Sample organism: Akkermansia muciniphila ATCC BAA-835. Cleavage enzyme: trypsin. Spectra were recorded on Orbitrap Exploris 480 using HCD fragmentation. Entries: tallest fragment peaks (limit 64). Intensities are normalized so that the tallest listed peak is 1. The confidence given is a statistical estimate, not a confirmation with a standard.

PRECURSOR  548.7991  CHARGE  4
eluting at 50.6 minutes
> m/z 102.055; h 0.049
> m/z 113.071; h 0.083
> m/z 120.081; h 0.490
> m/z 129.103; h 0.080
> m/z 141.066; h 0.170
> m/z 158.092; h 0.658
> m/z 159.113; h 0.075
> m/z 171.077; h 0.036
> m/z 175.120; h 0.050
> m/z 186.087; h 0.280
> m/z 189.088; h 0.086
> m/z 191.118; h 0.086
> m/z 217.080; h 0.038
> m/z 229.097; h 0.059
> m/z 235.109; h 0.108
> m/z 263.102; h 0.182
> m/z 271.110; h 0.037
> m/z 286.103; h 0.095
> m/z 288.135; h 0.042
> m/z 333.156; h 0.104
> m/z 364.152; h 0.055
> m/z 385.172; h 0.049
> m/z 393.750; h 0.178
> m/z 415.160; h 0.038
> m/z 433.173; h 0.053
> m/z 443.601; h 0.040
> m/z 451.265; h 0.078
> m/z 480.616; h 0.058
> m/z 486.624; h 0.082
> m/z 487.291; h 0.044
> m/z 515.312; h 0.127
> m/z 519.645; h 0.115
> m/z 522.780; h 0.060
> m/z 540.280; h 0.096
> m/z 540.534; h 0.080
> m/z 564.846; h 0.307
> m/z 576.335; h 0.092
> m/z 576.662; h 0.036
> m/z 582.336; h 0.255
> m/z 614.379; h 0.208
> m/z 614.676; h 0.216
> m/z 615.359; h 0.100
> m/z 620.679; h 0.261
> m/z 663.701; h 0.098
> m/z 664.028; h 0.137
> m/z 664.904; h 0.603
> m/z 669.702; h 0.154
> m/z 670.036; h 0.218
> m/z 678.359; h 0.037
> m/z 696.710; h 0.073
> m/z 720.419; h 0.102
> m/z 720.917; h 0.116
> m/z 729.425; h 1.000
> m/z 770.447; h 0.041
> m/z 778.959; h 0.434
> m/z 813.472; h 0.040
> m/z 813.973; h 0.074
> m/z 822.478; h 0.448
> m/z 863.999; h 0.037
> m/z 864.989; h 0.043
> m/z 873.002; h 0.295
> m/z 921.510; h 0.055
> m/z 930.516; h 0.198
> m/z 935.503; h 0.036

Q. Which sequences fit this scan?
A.
#1 NAFDTSVETVVKDSLRALAR, probability 99%

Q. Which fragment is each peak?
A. y1 = 175.120, y7++ = 393.750, y8++ = 451.265, y9++ = 515.312, y10++ = 564.846, y11++ = 614.379, y12++ = 664.904, y12+++ = 443.601, y13++ = 729.425, y13+++ = 486.624, y14++ = 778.959, y14+++ = 519.645, y15++ = 822.478, y16++ = 873.002, y16+++ = 582.336, y17++ = 930.516, y17+++ = 620.679, y18+++ = 669.702, b2 = 186.087, b3 = 333.156, y13-H2O++ = 720.419, y13-NH3++ = 720.917, y14-NH3++ = 770.447, y15-H2O++ = 813.472, y16-H2O++ = 863.999, y17-H2O++ = 921.510, a2 = 158.092, internal-TS-H2O = 171.077, internal-TS = 189.088, internal-DT = 217.080, internal-FD-CO = 235.109, internal-FD = 263.102, internal-FDT = 364.152, imm(E) = 102.055, imm(F) = 120.081, y18+++ iso1 = 670.036, y15-H2O++ iso1 = 813.973

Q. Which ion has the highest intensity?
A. The signal at m/z 729.425 is annotated y13++: the last 13 residues (ETVVKDSLRALAR), charge 2+.